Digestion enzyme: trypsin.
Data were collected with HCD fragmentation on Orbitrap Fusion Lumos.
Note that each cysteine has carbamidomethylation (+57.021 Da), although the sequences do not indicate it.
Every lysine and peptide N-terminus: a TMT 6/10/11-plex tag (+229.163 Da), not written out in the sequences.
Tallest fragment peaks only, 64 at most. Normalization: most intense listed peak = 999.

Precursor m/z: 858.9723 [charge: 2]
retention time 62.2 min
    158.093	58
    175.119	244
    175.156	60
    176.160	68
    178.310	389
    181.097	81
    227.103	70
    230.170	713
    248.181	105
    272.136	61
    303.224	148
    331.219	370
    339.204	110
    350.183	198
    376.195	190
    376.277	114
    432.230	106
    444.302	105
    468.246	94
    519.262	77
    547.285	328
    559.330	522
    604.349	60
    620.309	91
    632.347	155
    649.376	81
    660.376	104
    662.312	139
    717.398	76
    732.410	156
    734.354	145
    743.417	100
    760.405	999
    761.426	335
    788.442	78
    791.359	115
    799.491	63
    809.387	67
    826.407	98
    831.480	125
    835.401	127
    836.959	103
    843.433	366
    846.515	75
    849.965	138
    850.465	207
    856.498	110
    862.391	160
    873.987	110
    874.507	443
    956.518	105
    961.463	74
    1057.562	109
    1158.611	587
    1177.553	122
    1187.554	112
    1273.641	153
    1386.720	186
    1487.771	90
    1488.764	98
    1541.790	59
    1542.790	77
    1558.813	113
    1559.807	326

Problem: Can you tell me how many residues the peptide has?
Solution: Residue count: 13.

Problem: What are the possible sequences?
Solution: TLDTTLPLQESNR
Confidence in the match: 99%
Also possible: none

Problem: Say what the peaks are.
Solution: y1 175.119 | y3 376.195 | y7 843.433 | y8 956.518 | y9 1057.562 | y10 1158.611 | y11 1273.641 | y12 1386.720 | b1 331.219 | b2 444.302 | b3 559.330 | b4 660.376 | b5 761.426 | b6 874.507 | y1-NH3 158.093 | y2-NH3 272.136 | y7-NH3 826.407 | b5-H2O 743.417 | b6-H2O 856.498 | a1 303.224 | a6 846.515 | p-H2O(2+) 849.965 | p-NH3(2+) 850.465 | int(PLQ) 339.204 | int(PLQE) 468.246 | cleaved tag 230.170

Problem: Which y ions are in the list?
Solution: y1, y3, y7, y8, y9, y10, y11 and y12.

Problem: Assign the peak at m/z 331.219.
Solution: m/z 331.219 is assigned as b1, that is, the first residue (T), charge 1+.